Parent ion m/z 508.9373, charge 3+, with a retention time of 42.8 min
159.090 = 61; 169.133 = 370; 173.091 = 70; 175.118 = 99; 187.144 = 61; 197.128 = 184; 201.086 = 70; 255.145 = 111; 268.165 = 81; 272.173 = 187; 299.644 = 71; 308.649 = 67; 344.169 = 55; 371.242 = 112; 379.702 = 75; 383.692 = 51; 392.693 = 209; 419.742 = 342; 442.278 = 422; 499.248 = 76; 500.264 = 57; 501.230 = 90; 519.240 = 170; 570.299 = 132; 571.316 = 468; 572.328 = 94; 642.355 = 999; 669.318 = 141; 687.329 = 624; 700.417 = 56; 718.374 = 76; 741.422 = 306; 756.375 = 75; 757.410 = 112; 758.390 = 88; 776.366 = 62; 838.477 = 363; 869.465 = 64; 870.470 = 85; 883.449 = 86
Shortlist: {"SKDTSPAPVAEAVPR": "confident, 99%"}
Precursor mass error: -2.8 ppm; Bonds covered: 10 of 14; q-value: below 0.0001; Neutral mass: 1523.790 Da; Stretches of unproven order: S1-S5
Matched peaks: 169.133 int PV-CO, 173.091 int AE-CO, 175.118 y1, 197.128 int PV, 201.086 int AE, 255.145 y2-NH3, 268.165 int APV, 272.173 y2, 299.644 b6-H2O 2+, 308.649 b6 2+, 344.169 b7 2+, 371.242 y3, 383.692 b8-H2O 2+, 392.693 b8 2+, 419.742 y8 2+, 442.278 y4, 501.230 b5-H2O, 519.240 b5, 571.316 y5, 642.355 y6, 669.318 b7-H2O, 687.329 b7, 741.422 y7, 838.477 y8, 883.449 b9

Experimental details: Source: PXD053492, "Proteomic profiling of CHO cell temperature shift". Species: Cricetulus griseus. Sample conditions: strain: CHO-K1 (monoclonal antibody producing); material: cells; medium: SFM-II; treatment: 37 °C (no shift). Peptides were generated by digestion with trypsin. Acquired on Orbitrap Eclipse with HCD.